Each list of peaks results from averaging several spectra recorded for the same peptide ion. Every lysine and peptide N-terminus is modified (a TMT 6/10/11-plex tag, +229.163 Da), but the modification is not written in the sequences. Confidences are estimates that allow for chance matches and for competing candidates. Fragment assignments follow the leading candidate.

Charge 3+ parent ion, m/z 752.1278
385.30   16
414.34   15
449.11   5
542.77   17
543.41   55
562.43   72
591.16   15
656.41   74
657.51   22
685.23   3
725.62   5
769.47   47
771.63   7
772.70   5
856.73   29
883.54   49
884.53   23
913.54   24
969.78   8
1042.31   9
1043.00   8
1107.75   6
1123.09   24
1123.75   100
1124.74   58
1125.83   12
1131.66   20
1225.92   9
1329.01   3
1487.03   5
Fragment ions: 385.30 y3, 913.54 y6, 1123.75 y8, 562.43 y8^2, 856.73 y13^2, 414.34 b2, 543.41 b3, 656.41 b4, 769.47 b5, 883.54 b6, 1131.66 b8, 725.62 y4-NH3, 657.51 b4+i, 884.53 b6+i, 1124.74 y8+i
Interpretation: ALELLNFTPINGKPIR, confident
Modified residues: only the fixed ones | Elemental formula: C99[13C]8H178N24[15N]2O26 | Calculated monoisotopic mass: 2253.3615 Da | Share of listed intensity explained: 82% | Cleavages seen: 8 of 15

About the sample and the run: Taxonomy: Zea mays. Precursor fragmentation: CID. Fragment tolerance: 0.5 m/z.